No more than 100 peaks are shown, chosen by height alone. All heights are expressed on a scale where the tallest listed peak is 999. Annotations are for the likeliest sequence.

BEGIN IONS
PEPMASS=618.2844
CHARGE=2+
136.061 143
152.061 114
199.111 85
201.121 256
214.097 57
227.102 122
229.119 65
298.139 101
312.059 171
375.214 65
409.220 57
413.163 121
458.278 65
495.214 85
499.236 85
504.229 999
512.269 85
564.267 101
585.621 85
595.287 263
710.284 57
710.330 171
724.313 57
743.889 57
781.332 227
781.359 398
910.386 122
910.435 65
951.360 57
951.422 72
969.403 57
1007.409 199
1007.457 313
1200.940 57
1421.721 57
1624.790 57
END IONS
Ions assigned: {"409.220": "y3 +SFR", "595.287": "y5 +GE", "781.359": "y7 +AD", "910.386": "y8 +E", "1007.457": "y9 +P", "504.229": "y9++", "229.119": "b2 +DL", "495.214": "y9-H2O++", "201.121": "a2", "199.111": "internal PE-CO", "227.102": "internal PE", "298.139": "internal PEA"}
Candidate: DLPEADGESFR
Match confidence: confident
Modifications: none
Elemental formula: C52H78N14O21
Mass error: +6.2 ppm
Explained intensity: 56%
Backbone bonds with an ion: 5 of 10
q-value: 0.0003
Organism: Escherichia coli
Stretches of unproven order: D1-L2, A5-D6, G7-E8, S9-R11

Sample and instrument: Taxon: Escherichia coli. Sample details: extract: phosphopeptide enrichment. Cleaved with trypsin. The instrument was TripleTOF 5600.